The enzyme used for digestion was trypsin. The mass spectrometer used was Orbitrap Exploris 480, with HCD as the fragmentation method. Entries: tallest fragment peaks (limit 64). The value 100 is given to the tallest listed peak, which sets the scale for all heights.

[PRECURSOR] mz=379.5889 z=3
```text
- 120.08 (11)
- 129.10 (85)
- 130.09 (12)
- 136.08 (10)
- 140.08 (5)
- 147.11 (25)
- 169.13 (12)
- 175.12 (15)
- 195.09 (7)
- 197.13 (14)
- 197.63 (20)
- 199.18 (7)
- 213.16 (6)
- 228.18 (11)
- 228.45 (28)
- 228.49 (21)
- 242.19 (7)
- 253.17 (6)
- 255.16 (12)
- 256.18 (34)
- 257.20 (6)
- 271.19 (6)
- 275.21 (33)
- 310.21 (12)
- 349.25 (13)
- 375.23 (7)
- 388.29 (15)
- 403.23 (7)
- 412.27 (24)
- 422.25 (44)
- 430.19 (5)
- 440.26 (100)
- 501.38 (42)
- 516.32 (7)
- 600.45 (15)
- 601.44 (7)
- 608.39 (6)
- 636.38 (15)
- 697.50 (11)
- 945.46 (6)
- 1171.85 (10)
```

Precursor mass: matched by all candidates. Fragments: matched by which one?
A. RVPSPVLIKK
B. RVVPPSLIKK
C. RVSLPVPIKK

A, RVPSPVLIKK. The b and y ions that match come to 11 for A, 7 for B and 5 for C.

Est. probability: 99%
Fragment matches: b4 at 440.26, y1-H2O at 129.10, b4-H2O at 422.25, y4 at 501.38, b2 at 256.18, y2 at 275.21, y1 at 147.11, a4 at 412.27, y5 at 600.45, b6 at 636.38, y3 at 388.29, int(VP) at 197.13, y6^2 at 349.25, int(VP-CO) at 169.13, y1-NH3 at 130.09, int(PVL) at 310.21, y6 at 697.50, b2-NH3^2 at 120.08, a2 at 228.18, int(IK) at 242.19, b7^2 at 375.23, y2-H2O at 257.20, a6 at 608.39, int(VL) at 213.16